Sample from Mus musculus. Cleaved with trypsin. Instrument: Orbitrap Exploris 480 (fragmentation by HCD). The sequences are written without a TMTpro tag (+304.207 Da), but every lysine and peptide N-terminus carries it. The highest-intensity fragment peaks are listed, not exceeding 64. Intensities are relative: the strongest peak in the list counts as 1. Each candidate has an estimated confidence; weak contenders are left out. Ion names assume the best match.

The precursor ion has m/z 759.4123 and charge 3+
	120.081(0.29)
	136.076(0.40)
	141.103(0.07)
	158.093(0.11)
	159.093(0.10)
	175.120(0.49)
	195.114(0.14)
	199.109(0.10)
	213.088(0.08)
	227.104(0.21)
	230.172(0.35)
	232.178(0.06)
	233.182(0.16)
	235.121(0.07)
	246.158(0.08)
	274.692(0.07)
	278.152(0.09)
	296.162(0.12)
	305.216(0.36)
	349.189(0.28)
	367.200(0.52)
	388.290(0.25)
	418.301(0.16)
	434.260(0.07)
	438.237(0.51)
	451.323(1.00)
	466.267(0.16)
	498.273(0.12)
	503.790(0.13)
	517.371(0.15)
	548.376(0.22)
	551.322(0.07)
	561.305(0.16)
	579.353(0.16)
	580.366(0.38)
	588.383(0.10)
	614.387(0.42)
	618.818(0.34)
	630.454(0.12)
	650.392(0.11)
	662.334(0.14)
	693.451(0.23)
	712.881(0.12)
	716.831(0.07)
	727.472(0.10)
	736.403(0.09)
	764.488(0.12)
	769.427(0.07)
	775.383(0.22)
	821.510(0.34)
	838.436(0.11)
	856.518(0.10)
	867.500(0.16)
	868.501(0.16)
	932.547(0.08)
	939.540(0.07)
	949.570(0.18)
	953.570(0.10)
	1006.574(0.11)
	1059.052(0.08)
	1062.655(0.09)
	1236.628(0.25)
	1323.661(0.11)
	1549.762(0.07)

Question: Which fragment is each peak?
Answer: y1 451.323, y2 614.387, imm(Y) 136.076, tag ion 305.216, b8^2 618.818, b8 1236.628, b11^2 775.383, b7^2 561.305, b9^2 662.334, b6^2 503.790, b9 1323.661, b6 1006.574, y4 856.518, y5 953.570, y3 727.472, b11 1549.762

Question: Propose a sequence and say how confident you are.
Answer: RSMVLDDDSPEIYK (99%)